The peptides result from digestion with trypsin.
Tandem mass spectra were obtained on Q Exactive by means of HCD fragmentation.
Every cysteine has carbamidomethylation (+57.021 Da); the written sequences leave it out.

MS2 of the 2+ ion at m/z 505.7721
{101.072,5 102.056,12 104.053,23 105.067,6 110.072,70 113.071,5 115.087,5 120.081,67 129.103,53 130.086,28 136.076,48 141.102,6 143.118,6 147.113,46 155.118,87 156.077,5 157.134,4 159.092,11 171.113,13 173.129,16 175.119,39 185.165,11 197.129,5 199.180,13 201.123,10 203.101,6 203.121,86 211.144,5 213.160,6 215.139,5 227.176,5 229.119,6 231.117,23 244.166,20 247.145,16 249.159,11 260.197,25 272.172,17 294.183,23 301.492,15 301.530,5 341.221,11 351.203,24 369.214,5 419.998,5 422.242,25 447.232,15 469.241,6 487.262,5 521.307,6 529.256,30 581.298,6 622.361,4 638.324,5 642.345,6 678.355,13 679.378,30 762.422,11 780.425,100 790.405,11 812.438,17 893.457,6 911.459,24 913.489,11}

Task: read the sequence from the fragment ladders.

The precursor has m/z 505.7721 and charge 2+, which gives a neutral mass of 1009.530 Da.

y fragments, read from the C-terminus, starting with one water and one proton (19.018):
y1 147.113: +128.095 = K
y2 294.183: +147.070 = F
y3 351.203: +57.020 = G
y4 422.242: +71.039 = A
y5 521.307: +99.065 = V
y6 622.361: +101.054 = T
y7 679.378: +57.017 = G
y8 780.425: +101.047 = T
y9 911.459: +131.034 = M
From the end of the y ladder to the whole peptide (MH+): 99.08 = V

The matched peptide is VMTGTVAGFK, calculated mass 1009.527 Da.

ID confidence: almost certain, 99%
Peak labels: 147.113 -> y1, 294.183 -> y2, 351.203 -> y3, 422.242 -> y4, 521.307 -> y5, 622.361 -> y6, 679.378 -> y7, 780.425 -> y8, 911.459 -> y9, 231.117 -> b2, 129.103 -> y1-H2O, 130.086 -> y1-NH3, 762.422 -> y8-H2O, 893.457 -> y9-H2O, 447.232 -> y9-H2O^2, 203.121 -> a2, 143.118 -> int VA-CO, 171.113 -> int VA, 173.129 -> int TV-CO, 201.123 -> int TV, 104.053 -> immonium M, 120.081 -> immonium F